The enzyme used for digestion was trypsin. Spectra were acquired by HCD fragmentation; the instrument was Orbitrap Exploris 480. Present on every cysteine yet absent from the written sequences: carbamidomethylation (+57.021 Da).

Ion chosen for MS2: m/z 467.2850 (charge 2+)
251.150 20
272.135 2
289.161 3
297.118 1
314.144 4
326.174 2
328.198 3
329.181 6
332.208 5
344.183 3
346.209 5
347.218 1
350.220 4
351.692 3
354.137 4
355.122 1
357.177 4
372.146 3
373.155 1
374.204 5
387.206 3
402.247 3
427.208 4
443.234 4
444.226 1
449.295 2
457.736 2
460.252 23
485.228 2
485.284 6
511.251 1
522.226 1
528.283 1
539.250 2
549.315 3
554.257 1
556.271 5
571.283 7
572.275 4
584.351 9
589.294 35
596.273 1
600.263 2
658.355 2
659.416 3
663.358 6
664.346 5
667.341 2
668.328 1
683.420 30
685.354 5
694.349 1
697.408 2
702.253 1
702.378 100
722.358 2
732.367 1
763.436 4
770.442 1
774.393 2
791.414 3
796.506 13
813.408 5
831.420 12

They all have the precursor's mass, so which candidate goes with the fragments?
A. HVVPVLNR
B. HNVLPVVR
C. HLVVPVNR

HLVVPVNR, candidate C.

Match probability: 0.99
What each peak is: 289.161: y2 +NR; 485.284: y4 +PV; 584.351: y5 +V; 683.420: y6 +V; 796.506: y7 +L; 251.150: b2 +HL; 350.220: b3 +V; 272.135: y2-NH3; 332.208: b3-H2O
Probably co-isolated: AAQNFLNR/2 at m/z 467.25, with 402.247: y3; 549.315: y4; 663.358: y5; 791.414: y6